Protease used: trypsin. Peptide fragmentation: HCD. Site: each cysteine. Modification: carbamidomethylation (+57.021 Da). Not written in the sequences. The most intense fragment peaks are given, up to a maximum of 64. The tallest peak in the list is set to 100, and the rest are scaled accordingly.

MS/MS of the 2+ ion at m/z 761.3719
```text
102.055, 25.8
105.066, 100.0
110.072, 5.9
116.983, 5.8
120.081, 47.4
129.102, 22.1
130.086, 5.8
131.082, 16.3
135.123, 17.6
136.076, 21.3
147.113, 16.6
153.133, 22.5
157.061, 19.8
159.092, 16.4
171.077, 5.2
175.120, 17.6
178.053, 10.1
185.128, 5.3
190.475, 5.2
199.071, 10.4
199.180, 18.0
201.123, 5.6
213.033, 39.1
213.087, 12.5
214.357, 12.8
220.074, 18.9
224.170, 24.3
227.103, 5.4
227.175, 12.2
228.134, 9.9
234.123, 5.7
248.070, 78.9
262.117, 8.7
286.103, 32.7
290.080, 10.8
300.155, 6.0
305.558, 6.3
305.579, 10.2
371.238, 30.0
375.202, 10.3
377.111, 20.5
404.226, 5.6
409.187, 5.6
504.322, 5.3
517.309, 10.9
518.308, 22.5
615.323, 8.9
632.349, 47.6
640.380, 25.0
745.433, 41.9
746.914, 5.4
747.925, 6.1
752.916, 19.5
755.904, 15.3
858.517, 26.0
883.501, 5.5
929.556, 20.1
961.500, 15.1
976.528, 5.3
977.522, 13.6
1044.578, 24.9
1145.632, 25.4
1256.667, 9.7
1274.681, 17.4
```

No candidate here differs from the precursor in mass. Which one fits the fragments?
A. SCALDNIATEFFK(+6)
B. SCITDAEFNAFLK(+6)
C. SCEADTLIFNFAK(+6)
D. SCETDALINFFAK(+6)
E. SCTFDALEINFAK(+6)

Candidate D. Totals of matched b and y ions: 3 for A, 4 for B, 10 for C, 13 for D and 5 for E.

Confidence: 99%
Matched peaks: b2+ at 248.070, y5+ at 632.349, immonium F at 120.081, y6+ at 745.433, y3+ at 371.238, y7+ at 858.517, immonium E at 102.055, y10+ at 1145.632, y9+ at 1044.578, y2+ at 224.170, y4+ at 518.308, y1+ at 153.133, b3+ at 377.111, y8+ at 929.556, a2+ at 220.074, internal LI-CO at 199.180, y1-H2O+ at 135.123, y11+ at 1274.681, internal LI at 227.175, internal CE at 290.080, internal INF at 375.202, internal IN at 228.134, y11-H2O+ at 1256.667, y5-NH3+ at 615.323, internal NF at 262.117, internal DAL at 300.155, internal NF-CO at 234.123, internal NFF at 409.187, internal AL at 185.128